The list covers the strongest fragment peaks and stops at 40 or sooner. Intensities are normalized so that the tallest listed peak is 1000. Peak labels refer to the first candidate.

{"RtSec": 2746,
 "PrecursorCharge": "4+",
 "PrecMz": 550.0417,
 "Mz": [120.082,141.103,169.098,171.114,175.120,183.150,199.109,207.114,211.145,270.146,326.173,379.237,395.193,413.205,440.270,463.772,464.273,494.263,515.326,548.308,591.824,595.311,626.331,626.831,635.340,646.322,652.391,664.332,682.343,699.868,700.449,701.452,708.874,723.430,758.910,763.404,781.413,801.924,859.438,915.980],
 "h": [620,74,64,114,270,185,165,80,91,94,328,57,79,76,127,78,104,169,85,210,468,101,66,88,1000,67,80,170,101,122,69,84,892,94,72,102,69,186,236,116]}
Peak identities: 175.120 [y1 +R] | 652.391 [y5] | 723.430 [y6 +A] | 440.270 [y7++ +R] | 548.308 [y9++ +SE] | 591.824 [y10++ +S] | 635.340 [y11++ +S] | 708.874 [y12++ +F] | 801.924 [y14++ +SV] | 859.438 [y15++ +D] | 915.980 [y16++ +L] | 199.109 [b2 +TP] | 270.146 [b3 +A] | 595.311 [b6 +PLD] | 682.343 [b7 +S] | 781.413 [b8 +V] | 626.331 [y11-H2O++] | 626.831 [y11-NH3++] | 699.868 [y12-H2O++] | 664.332 [b7-H2O] | 763.404 [b8-H2O] | 171.114 [a2] | 141.103 [internal-PA-CO] | 169.098 [internal-PA] | 183.150 [internal-PL-CO] | 211.145 [internal-PL] | 326.173 [internal-PLD] | 379.237 [internal-PAPL] | 413.205 [internal-PLDS] | 494.263 [internal-PAPLD] | 120.082 [imm. F]
Matches:
- TPAPLDSVFSSSERAHQVLR | 0.99
PTMs: none
Monoisotopic mass: 2196.1287 Da
Precursor error: +4.1 ppm
Species: Homo sapiens
Observed mass: 2196.138 Da
Order not fixed by the main ion series: T1-P2, S12-E13, H16-L19

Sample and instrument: The sample analysed here came from Homo sapiens. Fragmentation = HCD.